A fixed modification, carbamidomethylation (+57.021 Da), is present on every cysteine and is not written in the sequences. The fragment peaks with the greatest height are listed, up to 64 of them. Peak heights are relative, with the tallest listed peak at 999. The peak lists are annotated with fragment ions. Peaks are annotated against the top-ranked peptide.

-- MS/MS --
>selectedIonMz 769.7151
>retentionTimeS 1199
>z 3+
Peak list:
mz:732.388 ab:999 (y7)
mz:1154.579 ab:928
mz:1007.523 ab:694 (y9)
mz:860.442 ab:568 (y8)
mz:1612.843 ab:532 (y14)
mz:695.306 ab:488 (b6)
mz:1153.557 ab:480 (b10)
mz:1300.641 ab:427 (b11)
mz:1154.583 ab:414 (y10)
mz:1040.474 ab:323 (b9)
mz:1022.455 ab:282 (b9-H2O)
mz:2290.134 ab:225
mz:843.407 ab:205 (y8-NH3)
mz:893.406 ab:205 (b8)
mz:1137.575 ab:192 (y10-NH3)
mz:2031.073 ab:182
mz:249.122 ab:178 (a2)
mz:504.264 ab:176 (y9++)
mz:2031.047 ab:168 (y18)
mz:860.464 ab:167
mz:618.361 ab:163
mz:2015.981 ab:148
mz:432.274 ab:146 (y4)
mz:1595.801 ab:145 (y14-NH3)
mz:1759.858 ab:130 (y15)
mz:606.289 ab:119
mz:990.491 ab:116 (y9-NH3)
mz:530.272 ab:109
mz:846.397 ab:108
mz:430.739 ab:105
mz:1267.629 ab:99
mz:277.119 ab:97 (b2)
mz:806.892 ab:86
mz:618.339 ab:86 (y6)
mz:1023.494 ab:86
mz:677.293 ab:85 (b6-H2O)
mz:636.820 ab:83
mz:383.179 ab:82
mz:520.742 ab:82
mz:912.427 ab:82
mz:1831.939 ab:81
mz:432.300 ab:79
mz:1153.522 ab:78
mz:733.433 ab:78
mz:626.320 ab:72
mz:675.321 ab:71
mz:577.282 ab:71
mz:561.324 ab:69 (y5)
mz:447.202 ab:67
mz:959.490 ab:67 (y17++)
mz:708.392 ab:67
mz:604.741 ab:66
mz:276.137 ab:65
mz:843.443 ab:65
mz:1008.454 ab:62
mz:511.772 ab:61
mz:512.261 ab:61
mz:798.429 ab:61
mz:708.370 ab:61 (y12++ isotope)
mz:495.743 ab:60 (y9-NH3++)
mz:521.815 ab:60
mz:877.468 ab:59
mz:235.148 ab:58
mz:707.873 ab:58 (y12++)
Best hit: FEISAM[Oxidation]PTFLFFQNGEVVSK
ID confidence: high
Modified residues: oxidation on M6
Formula: C108H159N23O31S
Monoisotopic mass: 2306.1293 Da
Bond coverage: 13 of 19
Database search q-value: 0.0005
Residues the ladder does not order: F1-E2, S4-A5, P7-T8, V17-K20

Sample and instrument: The proteins underwent trypsin digestion. The measurements used autoflex as the mass spectrometer and CID for fragmentation.